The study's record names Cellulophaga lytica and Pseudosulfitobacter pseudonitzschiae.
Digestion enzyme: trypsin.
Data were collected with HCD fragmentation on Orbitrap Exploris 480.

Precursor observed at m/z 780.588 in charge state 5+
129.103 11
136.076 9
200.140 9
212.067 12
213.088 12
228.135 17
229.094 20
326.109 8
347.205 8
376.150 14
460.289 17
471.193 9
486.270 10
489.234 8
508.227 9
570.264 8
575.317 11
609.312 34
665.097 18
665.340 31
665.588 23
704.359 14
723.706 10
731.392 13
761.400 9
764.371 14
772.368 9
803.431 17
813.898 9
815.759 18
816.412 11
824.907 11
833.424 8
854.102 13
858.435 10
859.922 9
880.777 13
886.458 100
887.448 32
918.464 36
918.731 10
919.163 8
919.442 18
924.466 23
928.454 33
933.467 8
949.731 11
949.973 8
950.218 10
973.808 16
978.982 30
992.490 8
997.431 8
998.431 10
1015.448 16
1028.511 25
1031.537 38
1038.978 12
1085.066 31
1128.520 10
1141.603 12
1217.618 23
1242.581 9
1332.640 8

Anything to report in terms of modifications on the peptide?
Negative.

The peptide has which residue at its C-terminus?
R = arginine.

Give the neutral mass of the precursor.
A neutral mass of 3897.904 Da follows from (m/z − 1.00728) × 5.

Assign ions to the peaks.
y23(3+) = 886.458; y9 = 1031.537; y8 = 918.464; y16(2+) = 928.454; y19(2+) = 1085.066; y17(2+) = 978.982; y18(2+) = 1028.511; y24(3+) = 924.466; b2 = 229.094; y16-H2O(2+) = 919.442; y21(3+) = 815.759; y4 = 460.289; internal QV = 228.135; y7 = 803.431; b9 = 1015.448; y6 = 704.359; internal PDY = 376.150; y22(3+) = 854.102; y20(2+) = 1141.603; internal PD = 213.088; b2-NH3 = 212.067; y5 = 575.317; y19(3+) = 723.706; b9-NH3 = 998.431; b10 = 1128.520; internal QV-CO = 200.140; b4 = 471.193; y15(2+) = 859.922; imm Y = 136.076; y20(3+) = 761.400; b9(2+) = 508.227; b11 = 1242.581; b3-NH3 = 326.109; b9-H2O = 997.431; b5 = 570.264; internal PDYI = 489.234; y3 = 347.205

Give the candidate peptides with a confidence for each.
NNNQVDKDSLNPDYILVTHAHQDHVLDVEDIATR, probability 0.99

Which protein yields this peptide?
UPF0173 metal-dependent hydrolase Celly_2693 (Celly_2693, F0RAE7, Cellulophaga lytica), residues 32 to 65.

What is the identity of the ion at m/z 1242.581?
The peak at m/z 1242.581 is b11: the first 11 residues (NNNQVDKDSLN), charge 1+.

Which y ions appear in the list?
y3, y4, y5, y6, y7, y8, y9, y15, y16, y17, y18, y19, y20, y21, y22, y23 and y24.